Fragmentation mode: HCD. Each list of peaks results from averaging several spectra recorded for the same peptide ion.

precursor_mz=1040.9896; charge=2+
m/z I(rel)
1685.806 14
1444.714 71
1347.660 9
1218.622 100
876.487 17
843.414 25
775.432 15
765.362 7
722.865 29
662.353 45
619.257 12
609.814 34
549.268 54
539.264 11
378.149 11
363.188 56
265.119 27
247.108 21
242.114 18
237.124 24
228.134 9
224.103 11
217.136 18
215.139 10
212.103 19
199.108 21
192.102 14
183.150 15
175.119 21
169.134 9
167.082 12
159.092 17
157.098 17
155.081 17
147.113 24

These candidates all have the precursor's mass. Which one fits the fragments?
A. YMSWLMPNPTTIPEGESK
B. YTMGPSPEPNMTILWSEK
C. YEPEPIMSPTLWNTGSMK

It's B: YTMGPSPEPNMTILWSEK. Matching b and y ions: 3 for A, 14 for B and 2 for C.

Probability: 0.99
Fragment matches:
mz,ion
147.113,y(1)
363.188,y(3)
549.268,y(4)
662.353,y(5)
775.432,y(6)
876.487,y(7)
1218.622,y(10)
609.814,y(10)^2
1347.660,y(11)
1444.714,y(12)
722.865,y(12)^2
1685.806,y(15)
843.414,y(15)^2
265.119,b(2)
247.108,b(2)-H2O
378.149,b(3)-H2O
619.257,b(6)-H2O
237.124,a(2)
155.081,internal GP
212.103,internal PN
215.139,internal TI
224.103,internal GPS-H2O
242.114,internal GPS
159.092,Imm-W